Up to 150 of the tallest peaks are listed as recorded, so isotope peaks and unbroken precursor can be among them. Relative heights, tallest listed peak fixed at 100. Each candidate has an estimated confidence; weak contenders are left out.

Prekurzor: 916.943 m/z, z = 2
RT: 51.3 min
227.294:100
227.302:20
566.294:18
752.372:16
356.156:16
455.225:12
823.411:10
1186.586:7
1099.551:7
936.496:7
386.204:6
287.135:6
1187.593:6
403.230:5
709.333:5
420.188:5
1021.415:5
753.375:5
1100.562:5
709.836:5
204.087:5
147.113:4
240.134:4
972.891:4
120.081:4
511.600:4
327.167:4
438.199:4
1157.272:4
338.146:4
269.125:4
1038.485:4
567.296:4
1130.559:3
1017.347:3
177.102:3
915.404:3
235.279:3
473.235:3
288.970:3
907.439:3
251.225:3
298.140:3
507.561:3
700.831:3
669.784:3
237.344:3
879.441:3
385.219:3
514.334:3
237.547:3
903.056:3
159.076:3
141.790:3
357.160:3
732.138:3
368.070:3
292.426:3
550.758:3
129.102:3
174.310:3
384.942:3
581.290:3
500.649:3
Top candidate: ASQSVSSSYLAWYQQK
Confidence: 99%
Mods: none | Measured neutral mass: 1831.871 Da | Order taken from the database: A1-S2, S4-V5
Peak assignments: y1 at 147.11; y3 at 403.23; y4 at 566.29; y5 at 752.37; y6 at 823.41; y7 at 936.50; y8 at 1099.55; y9 at 1186.59; b2 at 159.08; b3 at 287.14; b5 at 473.24; y1-H2O at 129.10; y3-H2O at 385.22; y3-NH3 at 386.20; b3-H2O at 269.13; b4-H2O at 356.16; b5-H2O at 455.23; internal-YQQ at 420.19; b4-H2O+i at 357.16; y4+i at 567.30; y5+i at 753.38; y8+i at 1100.56; y9+i at 1187.59

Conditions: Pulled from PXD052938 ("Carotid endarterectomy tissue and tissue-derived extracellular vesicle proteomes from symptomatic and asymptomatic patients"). In terms of species, the sample is from Homo sapiens. Enzyme: trypsin. For these measurements the instrument was Orbitrap Exploris 480 and fragmentation was done by HCD.